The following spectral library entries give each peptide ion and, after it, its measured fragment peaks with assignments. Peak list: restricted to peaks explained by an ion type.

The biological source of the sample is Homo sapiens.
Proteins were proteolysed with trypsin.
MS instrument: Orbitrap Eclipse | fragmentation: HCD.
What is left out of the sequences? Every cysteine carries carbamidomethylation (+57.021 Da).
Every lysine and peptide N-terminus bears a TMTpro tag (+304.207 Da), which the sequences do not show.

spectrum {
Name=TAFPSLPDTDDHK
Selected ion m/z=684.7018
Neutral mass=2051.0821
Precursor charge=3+
m/z            rel_int [%]    annotation
110.071        40             immonium H
120.081        11             immonium F
167.081        12             int. PS-H2O
185.092        10             int. PS
213.087        12             int. PD
294.693        21             y2²⁺
305.214        24             intact tag
352.206        9              y3²⁺
406.262        24             b1
429.161        8              int. PDTD
451.320        62             y1
460.244        16             y5²⁺
477.299        57             b2
544.189        9              int. PDTDD
557.278        7              y7-H2O²⁺
566.283        27             y7²⁺
588.379        35             y2
596.372        22             a3
624.367        100            b3
681.247        8              int. PDTDDH
703.406        14             y3
780.457        8              a5
790.441        26             b5-H2O
808.452        37             b5
893.541        9              a6
919.479        9              y5
921.535        10             b6
1131.559       28             y7
}
Confidence: almost certain, 99%

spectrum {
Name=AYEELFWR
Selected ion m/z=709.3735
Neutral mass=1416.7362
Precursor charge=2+
m/z            rel_int [%]    annotation
120.080        26             immonium F
159.091        46             immonium W
175.118        100            y1
305.213        33             intact tag
344.171        42             y2-NH3
376.250        40             b1
621.349        48             y4
668.355        27             b3
750.391        29             y5
797.398        80             b4
910.481        42             b5
}
Confidence: almost certain, 99%

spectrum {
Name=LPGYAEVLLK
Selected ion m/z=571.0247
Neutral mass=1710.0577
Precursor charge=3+
m/z            rel_int [%]    annotation
136.075        30             immonium Y
201.086        17             int. AE
229.117        5              int. EV
305.213        15             intact tag
390.302        10             a1
418.297        53             b1
451.318        100            y1
518.222        10             int. PGYAE
564.402        72             y2
677.485        34             y3
707.440        6              a4
735.433        55             b4
776.551        5              y4
806.470        33             b5
935.511        78             b6
1034.579       13             b7
}
Confidence: almost certain, 99%